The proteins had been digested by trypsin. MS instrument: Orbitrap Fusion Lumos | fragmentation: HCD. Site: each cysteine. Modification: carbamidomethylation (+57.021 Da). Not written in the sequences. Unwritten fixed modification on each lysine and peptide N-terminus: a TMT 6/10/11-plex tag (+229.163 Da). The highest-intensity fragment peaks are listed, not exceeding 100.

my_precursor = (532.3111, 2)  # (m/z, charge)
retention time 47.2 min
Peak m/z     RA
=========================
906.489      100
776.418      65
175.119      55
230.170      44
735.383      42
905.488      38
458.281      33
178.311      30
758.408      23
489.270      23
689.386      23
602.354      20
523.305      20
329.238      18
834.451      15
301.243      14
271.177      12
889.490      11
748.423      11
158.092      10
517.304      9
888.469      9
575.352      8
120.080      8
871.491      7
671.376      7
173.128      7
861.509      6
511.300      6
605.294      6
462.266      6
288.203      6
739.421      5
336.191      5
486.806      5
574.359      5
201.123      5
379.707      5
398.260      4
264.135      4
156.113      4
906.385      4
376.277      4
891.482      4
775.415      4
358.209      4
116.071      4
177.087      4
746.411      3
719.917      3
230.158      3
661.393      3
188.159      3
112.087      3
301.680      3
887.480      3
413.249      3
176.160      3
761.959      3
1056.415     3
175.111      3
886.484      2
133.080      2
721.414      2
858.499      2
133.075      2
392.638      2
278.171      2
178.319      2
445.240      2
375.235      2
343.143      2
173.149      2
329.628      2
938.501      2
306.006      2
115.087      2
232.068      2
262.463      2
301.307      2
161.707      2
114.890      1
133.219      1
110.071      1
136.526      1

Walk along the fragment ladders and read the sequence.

In neutral form, the 2+ precursor at m/z 532.3111 has a mass of 1062.608 Da.

y-ion ladder, read starting at the C-terminus, from H2O plus a proton (19.018):
y1 175.119: +156.101 = R
y2 288.203: +113.084 = L/I
y3 375.235: +87.032 = S
y4 462.266: +87.031 = S
y5 575.352: +113.086 = L/I
y6 735.383: +160.031 = C(+57.02)
Subtract the last y ion from the whole peptide (MH+): 328.23 = V with the terminal +229.16

We read the b series from the N-terminus, starting from a proton (1.007):
b1 329.238: +328.231 = V with the terminal +229.16
b2 489.270: +160.032 = C(+57.02)
b3 602.354: +113.084 = L/I
b4 689.386: +87.032 = S
b5 776.418: +87.032 = S
What remains between the final b ion and the whole peptide (MH+, less water)? 269.19 = a gap that may be L/I + R (this step gives no order)

The assignment is VCLSSIR, and calculation gives its mass as 1062.606 Da. The steps do not tell L from I, so the letters chosen there are not shown by the ladders.

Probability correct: 0.99
Peak identities:
112.087	imm R-NH3
158.092	y1-NH3
173.128	int(LS-CO)
175.119	y1
201.123	int(LS)
230.170	intact tag
271.177	y2-NH3
288.203	y2
301.243	a1
329.238	b1
358.209	y3-NH3
375.235	y3
445.240	y4-NH3
462.266	y4
489.270	b2
523.305	precursor-H2O++
574.359	a3
575.352	y5
602.354	b3
661.393	a4
671.376	b4-H2O
689.386	b4
735.383	y6
748.423	a5
758.408	b5-H2O
776.418	b5
871.491	b6-H2O